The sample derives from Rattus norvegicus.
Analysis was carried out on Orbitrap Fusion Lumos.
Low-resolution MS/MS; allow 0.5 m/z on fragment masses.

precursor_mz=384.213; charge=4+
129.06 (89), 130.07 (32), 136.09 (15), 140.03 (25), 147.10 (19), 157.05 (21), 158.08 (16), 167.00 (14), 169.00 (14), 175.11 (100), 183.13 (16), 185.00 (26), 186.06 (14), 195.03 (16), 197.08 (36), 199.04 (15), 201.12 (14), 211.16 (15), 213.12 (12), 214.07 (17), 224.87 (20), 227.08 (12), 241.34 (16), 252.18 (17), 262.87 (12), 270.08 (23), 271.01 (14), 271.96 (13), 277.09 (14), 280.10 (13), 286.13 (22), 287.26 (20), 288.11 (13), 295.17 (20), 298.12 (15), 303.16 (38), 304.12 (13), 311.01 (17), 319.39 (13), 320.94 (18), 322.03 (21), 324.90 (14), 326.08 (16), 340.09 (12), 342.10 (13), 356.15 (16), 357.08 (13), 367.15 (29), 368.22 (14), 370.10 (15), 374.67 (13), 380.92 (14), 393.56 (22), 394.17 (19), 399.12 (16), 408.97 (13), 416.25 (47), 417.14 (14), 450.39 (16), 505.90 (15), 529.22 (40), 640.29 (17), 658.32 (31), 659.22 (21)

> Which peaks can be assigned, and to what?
{"157.05": "y1-H2O", "175.11": "y1", "286.13": "y2-NH3", "303.16": "y2", "374.67": "b6^2+", "416.25": "y3", "417.14": "y3 isotope", "450.39": "y7^2+", "529.22": "y4", "658.32": "y5"}

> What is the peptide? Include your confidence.
QTM(+15.99)EELKELLKR [almost certain]

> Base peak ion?
For m/z 175.11, the assignment is y1: the last residue (R), charge 1+.

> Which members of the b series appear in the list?
b6.

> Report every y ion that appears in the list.
y1, y2, y3, y4, y5 and y7.

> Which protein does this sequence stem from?
Hepatocyte growth factor-regulated tyrosine kinase substrate (Hgs, Q9JJ50), residues 87 to 98.